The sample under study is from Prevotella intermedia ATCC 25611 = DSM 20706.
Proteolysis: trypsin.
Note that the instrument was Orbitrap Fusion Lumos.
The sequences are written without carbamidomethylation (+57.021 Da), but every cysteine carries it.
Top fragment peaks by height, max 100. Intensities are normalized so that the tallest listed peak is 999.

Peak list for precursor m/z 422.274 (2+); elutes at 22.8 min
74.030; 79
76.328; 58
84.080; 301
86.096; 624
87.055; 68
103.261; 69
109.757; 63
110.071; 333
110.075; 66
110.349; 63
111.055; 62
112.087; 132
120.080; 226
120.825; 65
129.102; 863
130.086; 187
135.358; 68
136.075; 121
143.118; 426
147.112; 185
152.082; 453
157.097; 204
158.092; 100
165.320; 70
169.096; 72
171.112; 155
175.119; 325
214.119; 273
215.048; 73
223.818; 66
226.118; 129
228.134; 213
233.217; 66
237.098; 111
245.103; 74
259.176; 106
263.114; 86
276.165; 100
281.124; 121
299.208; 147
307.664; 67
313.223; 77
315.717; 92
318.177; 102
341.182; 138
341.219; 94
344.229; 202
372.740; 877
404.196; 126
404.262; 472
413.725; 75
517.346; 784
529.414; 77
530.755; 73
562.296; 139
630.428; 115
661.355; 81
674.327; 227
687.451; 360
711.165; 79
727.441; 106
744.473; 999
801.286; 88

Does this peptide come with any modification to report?
No, there is none to report.

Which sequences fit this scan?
{"VGGLLKTR": "99%"}

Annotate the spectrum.
175.119: y1
276.165: y2
404.262: y3
517.346: y4
259.176: y4^2
630.428: y5
315.717: y5^2
687.451: y6
344.229: y6^2
744.473: y7
372.740: y7^2
157.097: b2
214.119: b3
158.092: y1-NH3
727.441: y7-NH3
129.102: a2
143.118: internal GL-CO
171.112: internal GL
228.134: internal GGL
341.219: internal GGLL
84.080: immonium K-NH3
86.096: immonium L/I
112.087: immonium R-NH3

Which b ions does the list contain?
b2 and b3.

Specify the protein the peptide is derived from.
Uncharacterized protein (CLI71_03150, A0A2A6EGR0), residues 23 to 30 (other genes whose proteins hold it: 7).